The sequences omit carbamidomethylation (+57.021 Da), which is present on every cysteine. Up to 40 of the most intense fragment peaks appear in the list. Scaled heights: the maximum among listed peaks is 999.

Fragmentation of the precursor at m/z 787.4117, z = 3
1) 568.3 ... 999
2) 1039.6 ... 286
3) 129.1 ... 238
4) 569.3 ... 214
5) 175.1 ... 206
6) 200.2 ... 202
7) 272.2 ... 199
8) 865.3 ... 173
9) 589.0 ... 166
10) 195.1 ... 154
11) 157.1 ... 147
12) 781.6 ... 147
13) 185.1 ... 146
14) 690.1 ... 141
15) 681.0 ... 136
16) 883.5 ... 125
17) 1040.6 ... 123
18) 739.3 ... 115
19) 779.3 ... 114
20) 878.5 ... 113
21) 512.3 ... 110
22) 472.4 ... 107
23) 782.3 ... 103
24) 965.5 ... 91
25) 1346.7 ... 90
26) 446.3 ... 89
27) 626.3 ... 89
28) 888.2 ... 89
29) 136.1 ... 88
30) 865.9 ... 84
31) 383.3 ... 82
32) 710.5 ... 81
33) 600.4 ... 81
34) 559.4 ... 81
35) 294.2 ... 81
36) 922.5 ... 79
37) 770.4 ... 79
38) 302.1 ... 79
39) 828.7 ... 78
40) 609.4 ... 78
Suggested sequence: EDGAKDVIIAATHGVLSDPAPQR (0.99)
Mods: none | Formula: C101H166N30O35 | Error: +0.0 ppm | Intensity explained: 58% | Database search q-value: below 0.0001 | Source protein: Ribose-phosphate pyrophosphokinase (prs, I7FK71) | Position in protein: 248-270 | Taxon: Mycolicibacterium smegmatis | Measured neutral mass: 2359.213 Da | Residues the ladder does not order: E1-G3, A4-I8, A10-T12, S17-D18, P19-Q22
Peak assignments: 157.1 y1-H2O; 175.1 y1; 302.1 b3; 383.3 y3-NH3; 568.3 y5; 569.3 y5 isotope; 589.0 y11++; 681.0 b14-H2O++ or b21-H2O+++; 690.1 b14++; 710.5 y14++; 739.3 b15++; 770.4 y7; 781.6 p-H2O+++; 828.7 b8; 883.5 y8; 888.2 b18-H2O++; 965.5 y9-NH3; 1039.6 y10; 1040.6 y10 isotope

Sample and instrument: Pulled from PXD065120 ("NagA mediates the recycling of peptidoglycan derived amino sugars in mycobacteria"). Taxonomy: Mycolicibacterium smegmatis. Experimental condition: material: whole cells; medium: Middlebrook 7H9; time: mid-exponential phase (OD600 0.8); genotype: wild type. The enzyme used for digestion was trypsin. The experiment used Orbitrap Fusion as its mass spectrometer. MS2 resolution: low (0.5 m/z tolerance).